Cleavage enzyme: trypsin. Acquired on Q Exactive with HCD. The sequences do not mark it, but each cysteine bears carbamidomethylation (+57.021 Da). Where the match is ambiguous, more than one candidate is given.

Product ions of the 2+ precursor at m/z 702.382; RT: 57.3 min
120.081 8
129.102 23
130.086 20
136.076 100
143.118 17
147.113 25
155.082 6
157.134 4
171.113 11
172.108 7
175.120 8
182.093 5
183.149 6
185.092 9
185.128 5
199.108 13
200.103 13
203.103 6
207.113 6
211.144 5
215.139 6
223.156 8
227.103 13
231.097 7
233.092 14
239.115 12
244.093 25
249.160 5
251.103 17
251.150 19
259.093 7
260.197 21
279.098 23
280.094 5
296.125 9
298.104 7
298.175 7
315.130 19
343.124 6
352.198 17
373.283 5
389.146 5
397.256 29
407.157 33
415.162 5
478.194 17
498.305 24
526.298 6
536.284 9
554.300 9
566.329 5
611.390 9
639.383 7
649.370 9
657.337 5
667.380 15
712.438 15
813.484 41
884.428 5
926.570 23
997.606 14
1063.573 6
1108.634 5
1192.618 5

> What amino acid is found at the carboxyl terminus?
K (lysine).

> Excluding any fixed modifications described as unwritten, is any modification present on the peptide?
Negative.

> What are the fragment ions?
147.11: y1; 260.20: y2; 397.26: y3; 498.31: y4; 611.39: y5; 712.44: y6; 813.48: y7; 926.57: y8; 997.61: y9; 279.10: b2; 407.16: b3; 478.19: b4; 129.10: y1-18; 130.09: y1-17; 1108.63: y10-17; 389.15: b3-18; 251.10: a2; 157.13: int. AI-28; 172.11: int. QA-28; 185.09: int. TT-18; 185.13: int. AI; 200.10: int. QA; 203.10: int. TT; 215.14: int. IT; 223.16: int. HL-28; 239.12: int. TH; 244.09: int. DQ; 251.15: int. HL; 315.13: int. DQA; 352.20: int. LTH; 136.08: Imm-Y

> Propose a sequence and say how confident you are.
1. YDQAITTLTHLK, probability 99%

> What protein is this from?
TPR domain protein (TDE_2073, Q73KZ4), residues 349 to 360.

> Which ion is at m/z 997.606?
The ion at m/z 997.606 is y9, corresponding to the last 9 residues (AITTLTHLK), charge 1+.